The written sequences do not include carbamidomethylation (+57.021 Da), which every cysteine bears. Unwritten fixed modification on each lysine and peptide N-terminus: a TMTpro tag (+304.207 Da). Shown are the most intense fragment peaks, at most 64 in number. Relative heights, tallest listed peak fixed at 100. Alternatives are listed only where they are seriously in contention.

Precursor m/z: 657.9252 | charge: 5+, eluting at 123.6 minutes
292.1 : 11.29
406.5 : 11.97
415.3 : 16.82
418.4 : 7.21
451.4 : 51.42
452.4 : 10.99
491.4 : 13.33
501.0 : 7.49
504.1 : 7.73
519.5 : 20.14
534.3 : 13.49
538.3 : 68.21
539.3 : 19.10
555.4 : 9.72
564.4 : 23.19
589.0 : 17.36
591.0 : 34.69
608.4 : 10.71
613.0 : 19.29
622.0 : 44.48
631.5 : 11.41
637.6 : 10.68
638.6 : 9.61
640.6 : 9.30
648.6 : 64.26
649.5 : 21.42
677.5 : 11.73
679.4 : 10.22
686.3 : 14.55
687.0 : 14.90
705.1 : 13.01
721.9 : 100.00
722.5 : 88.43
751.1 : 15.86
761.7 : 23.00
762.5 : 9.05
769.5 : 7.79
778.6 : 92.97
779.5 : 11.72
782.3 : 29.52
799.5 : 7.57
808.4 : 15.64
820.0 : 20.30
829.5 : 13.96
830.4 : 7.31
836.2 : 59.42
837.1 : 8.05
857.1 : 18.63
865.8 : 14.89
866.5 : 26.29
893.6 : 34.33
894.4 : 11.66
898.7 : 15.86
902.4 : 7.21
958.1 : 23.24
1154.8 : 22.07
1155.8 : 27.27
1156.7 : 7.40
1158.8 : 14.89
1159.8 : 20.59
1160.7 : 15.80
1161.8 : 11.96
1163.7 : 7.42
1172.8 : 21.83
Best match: EAQRDYLDFLDDEEDQGIYQSK (prob. 0.99)
Modified residues: only the fixed ones
Chemical formula: C131[13C]14H219N31[15N]4O51
Calculated mass: 3284.5970 Da
Intensity explained: 54%
Backbone bonds with an ion: 14 of 21
Source protein: DNA replication licensing factor MCM3 (MCM3, P25205)
Residues: 14-35
Protein's organism: Homo sapiens
Observed mass: 3284.590 Da
Fragment annotation:
292.1 : 11.29 none
406.5 : 11.97 none
415.3 : 16.82 y4²⁺
418.4 : 7.21 none
451.4 : 51.42 y1
452.4 : 10.99 y1 M+1
491.4 : 13.33 none
501.0 : 7.49 none
504.1 : 7.73 none
519.5 : 20.14 none
534.3 : 13.49 b6²⁺
538.3 : 68.21 y2
539.3 : 19.10 y2 M+1
555.4 : 9.72 none
564.4 : 23.19 y7²⁺
589.0 : 17.36 none
591.0 : 34.69 b7²⁺
608.4 : 10.71 none
613.0 : 19.29 none
622.0 : 44.48 y8²⁺
631.5 : 11.41 none
637.6 : 10.68 none
638.6 : 9.61 none
640.6 : 9.30 none
648.6 : 64.26 b8²⁺
649.5 : 21.42 none
677.5 : 11.73 none
679.4 : 10.22 none
686.3 : 14.55 y9²⁺
687.0 : 14.90 none
705.1 : 13.01 none
721.9 : 100.00 b9²⁺
722.5 : 88.43 none
751.1 : 15.86 y10²⁺
761.7 : 23.00 none
762.5 : 9.05 none
769.5 : 7.79 none
778.6 : 92.97 b10²⁺
779.5 : 11.72 none
782.3 : 29.52 none
799.5 : 7.57 y11-H2O²⁺
808.4 : 15.64 y11²⁺
820.0 : 20.30 none
829.5 : 13.96 y4
830.4 : 7.31 y4 M+1
836.2 : 59.42 b11²⁺
837.1 : 8.05 none
857.1 : 18.63 none
865.8 : 14.89 y12²⁺
866.5 : 26.29 none
893.6 : 34.33 b12²⁺
894.4 : 11.66 none
898.7 : 15.86 none
902.4 : 7.21 none
958.1 : 23.24 b13²⁺
1154.8 : 22.07 none
1155.8 : 27.27 none
1156.7 : 7.40 none
1158.8 : 14.89 none
1159.8 : 20.59 none
1160.7 : 15.80 none
1161.8 : 11.96 none
1163.7 : 7.42 none
1172.8 : 21.83 b17²⁺

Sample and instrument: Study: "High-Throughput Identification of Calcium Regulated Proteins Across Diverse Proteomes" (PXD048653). The biological material was derived from Homo sapiens. HEK293T lysate mixed with EGTA, CaCl2, MgCl2 or both, heated 42-62 °C, soluble fraction collected; reduced, alkylated, SP3 cleanup, LysC/trypsin digestion, TMTpro labelling, fractionation; Orbitrap Eclipse LC-MS/MS. Recorded for this sample: strain: HEK293T; material: cell lysate, soluble fraction after heating; treatment: thermal gradient 42-62 °C (PISA); fraction: 3. Proteolytic enzyme: trypsin. Acquisition: CID on Orbitrap Eclipse. Fragment tolerance: 0.5 m/z.